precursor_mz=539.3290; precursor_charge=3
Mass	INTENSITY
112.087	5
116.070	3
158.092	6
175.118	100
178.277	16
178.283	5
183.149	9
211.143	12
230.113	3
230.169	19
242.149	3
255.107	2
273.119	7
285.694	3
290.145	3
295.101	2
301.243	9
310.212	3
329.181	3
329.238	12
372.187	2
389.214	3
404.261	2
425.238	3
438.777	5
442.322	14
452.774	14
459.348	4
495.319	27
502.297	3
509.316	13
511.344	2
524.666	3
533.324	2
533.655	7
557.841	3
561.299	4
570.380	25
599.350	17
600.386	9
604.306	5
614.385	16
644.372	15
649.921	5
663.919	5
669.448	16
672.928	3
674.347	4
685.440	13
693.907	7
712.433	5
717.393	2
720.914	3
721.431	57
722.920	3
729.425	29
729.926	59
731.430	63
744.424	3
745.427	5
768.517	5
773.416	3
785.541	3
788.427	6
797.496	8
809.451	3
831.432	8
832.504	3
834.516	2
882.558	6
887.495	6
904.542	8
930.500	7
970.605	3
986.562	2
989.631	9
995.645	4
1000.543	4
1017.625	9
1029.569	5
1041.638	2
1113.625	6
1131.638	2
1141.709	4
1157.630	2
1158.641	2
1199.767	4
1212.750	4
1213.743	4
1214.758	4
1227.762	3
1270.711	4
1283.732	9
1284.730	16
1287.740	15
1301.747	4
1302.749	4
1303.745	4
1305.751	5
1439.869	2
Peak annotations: nothing assigned
Putative peptide: unknown

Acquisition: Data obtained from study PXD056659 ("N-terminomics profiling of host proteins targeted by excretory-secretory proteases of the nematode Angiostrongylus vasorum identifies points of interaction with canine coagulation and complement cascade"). Organisms in this study: Canis lupus familiaris and Angiostrongylus vasorum. Experimental condition: material: serum; health: healthy; tmt channels: Angiostrongylus vasorum ESP-treated and PBS control, 5 dogs each; extract: post-polymer N-terminal peptides (TAILS). Cleaved with trypsin. Instrument used: Orbitrap Fusion Lumos. Fragmentation used: HCD.